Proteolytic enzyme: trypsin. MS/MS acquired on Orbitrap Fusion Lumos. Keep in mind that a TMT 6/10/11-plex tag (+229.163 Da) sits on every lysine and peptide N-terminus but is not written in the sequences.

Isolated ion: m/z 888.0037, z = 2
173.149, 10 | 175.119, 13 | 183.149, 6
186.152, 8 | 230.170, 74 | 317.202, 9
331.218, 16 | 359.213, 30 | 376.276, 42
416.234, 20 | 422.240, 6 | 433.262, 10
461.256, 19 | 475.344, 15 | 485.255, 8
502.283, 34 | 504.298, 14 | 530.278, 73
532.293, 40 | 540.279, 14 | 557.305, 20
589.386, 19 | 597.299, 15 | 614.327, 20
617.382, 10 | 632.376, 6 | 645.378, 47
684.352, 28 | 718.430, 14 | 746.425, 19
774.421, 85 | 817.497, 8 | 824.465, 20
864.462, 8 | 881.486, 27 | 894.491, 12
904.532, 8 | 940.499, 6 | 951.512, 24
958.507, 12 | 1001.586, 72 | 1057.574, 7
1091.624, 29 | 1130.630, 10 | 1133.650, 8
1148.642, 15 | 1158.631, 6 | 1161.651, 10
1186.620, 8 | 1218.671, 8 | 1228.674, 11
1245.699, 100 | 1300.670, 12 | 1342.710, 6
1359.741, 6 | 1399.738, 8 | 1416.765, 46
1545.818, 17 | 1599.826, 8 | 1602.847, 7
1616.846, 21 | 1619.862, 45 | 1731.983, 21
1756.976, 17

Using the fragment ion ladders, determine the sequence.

The uncharged mass of the precursor at m/z 888.0037 (2+) is 1773.993 Da.

Stepping through the y ions from the C-terminus, beginning from water plus a proton (19.018):
y1 376.276: +357.258 = K(+229.16)
y2 475.344: +99.068 = V
y3 589.386: +114.042 = N
y4 718.430: +129.044 = E
y5 817.497: +99.067 = V
y6 904.532: +87.035 = S
y7 1001.586: +97.054 = P
y8 1130.630: +129.044 = E
Mass difference, last y ion to MH+: 644.37 = an unassigned stretch

The b-ion series, read from the N-terminus, with a start of 1.007 (one proton):
b1 317.202: +316.195 = S with the terminal +229.16
b3 461.256: +144.054 = tentatively G + S, order unknown
b4 532.293: +71.037 = A
b5 645.378: +113.085 = L/I
b6 774.421: +129.043 = E
b8 958.507: +184.086 = tentatively P + S, order unknown
b9 1057.574: +99.067 = V
b10 1186.620: +129.046 = E
b11 1300.670: +114.050 = N
b12 1399.738: +99.068 = V
Going from the last b ion to the whole peptide (MH+ minus water): 357.25 = K(+229.16)

From these steps alone: S[144.054]ALEPSVENVK. L = Leu or Ile.

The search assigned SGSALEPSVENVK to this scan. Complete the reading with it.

- GS: calculated 144.053, observed 144.054
Whole peptide: calculated 1773.988 Da, measured 1773.993.

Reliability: secure
Ion assignments:
376.276	y1
475.344	y2
589.386	y3
718.430	y4
817.497	y5
904.532	y6
1001.586	y7
1130.630	y8
317.202	b1
461.256	b3
532.293	b4
645.378	b5
774.421	b6
958.507	b8
1057.574	b9
1186.620	b10
1300.670	b11
1399.738	b12
557.305	y8-NH3++
940.499	b8-H2O
433.262	a3
504.298	a4
617.382	a5
746.425	a6
230.170	whole tag